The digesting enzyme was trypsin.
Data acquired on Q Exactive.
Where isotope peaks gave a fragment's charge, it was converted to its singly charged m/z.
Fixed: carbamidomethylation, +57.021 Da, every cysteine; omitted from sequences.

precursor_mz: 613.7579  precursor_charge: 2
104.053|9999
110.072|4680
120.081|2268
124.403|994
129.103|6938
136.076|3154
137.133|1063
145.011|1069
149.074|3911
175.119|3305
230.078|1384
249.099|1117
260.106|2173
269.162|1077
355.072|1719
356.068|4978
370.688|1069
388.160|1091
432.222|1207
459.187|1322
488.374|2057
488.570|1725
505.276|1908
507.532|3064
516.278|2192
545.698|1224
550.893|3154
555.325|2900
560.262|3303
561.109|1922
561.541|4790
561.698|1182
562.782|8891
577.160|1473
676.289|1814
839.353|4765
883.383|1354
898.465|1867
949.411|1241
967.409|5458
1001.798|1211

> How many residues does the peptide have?
Peptide length = 9 residues.

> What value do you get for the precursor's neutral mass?
Take the m/z, subtract 1.00728, multiply what remains by 2, and you get 1225.501 Da.

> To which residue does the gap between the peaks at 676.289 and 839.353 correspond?
The gap equals 163.064 and corresponds to tyrosine (Y), which has a residue mass of 163.063.

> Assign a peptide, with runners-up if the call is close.
#1 MQQYDEEQR, 99%

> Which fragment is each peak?
ion	m/z
y1	175.12
y3	432.22
y5	676.29
y6	839.35
y7	967.41
b2	260.11
M immonium	104.05
Y immonium	136.08

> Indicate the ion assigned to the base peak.
m/z 104.053, ion M immonium, the immonium ion of methionine.

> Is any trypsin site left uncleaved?
No missed sites.